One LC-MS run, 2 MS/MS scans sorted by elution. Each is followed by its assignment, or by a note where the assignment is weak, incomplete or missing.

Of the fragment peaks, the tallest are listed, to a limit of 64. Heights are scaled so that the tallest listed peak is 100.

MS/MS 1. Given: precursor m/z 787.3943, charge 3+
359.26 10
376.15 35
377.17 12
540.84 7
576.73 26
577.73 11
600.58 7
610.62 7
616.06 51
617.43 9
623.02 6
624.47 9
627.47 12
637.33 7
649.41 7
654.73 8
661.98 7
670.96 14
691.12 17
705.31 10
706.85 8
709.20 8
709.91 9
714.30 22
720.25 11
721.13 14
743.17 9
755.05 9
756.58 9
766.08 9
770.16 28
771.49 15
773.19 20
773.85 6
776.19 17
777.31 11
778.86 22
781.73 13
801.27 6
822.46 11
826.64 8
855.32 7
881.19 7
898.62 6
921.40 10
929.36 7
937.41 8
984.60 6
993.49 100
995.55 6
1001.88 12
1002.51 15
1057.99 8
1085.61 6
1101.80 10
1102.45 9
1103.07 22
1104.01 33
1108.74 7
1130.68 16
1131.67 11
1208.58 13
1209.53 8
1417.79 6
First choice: (tmt)-ELQSQISDTSVVLSMDNSR + a sodium ion in place of a proton (+21.982 Da) (site open)
Certainty: uncertain
Labelled peaks: 376.15 y3; 709.20 y6; 822.46 y7; 921.40 y8; 1208.58 y11; 773.19 y14++; 881.19 y16++; 1001.88 y18++; 359.26 b1; 600.58 b3; 627.47 b9++; 670.96 b10++; 720.25 b11++; 770.16 b12++; 826.64 b13++; 993.49 b16++; 661.98 b10-H2O++; 781.73 precursor-H2O+++; 377.17 y3 M+1; 1209.53 y11 M+1

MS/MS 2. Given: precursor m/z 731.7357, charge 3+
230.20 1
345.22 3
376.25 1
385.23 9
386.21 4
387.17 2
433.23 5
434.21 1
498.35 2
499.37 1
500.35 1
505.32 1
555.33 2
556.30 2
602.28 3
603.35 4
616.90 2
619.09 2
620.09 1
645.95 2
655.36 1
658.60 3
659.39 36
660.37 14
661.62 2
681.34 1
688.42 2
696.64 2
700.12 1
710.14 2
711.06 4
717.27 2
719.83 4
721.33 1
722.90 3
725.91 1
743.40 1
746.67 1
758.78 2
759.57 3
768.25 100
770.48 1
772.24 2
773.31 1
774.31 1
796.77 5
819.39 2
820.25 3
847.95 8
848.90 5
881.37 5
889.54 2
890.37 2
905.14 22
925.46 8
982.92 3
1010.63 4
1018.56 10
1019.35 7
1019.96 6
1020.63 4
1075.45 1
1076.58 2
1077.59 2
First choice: no peptide assigned

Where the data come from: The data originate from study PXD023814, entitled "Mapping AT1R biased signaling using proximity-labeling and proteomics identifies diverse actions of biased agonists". The sample was obtained from Homo sapiens. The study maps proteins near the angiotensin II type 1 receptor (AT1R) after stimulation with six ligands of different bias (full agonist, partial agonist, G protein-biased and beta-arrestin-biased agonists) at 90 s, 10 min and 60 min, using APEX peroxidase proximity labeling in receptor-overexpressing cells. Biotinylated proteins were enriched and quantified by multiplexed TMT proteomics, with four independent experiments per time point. Doxycycline-induced AT1R-APEX cells, biotin-phenol/H2O2 labeling, TCA precipitation, streptavidin enrichment, LysC/trypsin on-bead digestion, SL-TMT labeling and pooling, Sep-Pak C18; Orbitrap Fusion / Fusion Lumos LC-MS/MS. Sample details: material: cells (streptavidin-enriched proximity-labeled proteins); genotype: doxycycline-inducible AT1R-APEX overexpression; extract: biotin-streptavidin enrichment; method: TMT multiplexed labeling, Orbitrap. The sample was digested using trypsin. Fragmented by CID. MS2 resolution: low (0.5 m/z tolerance).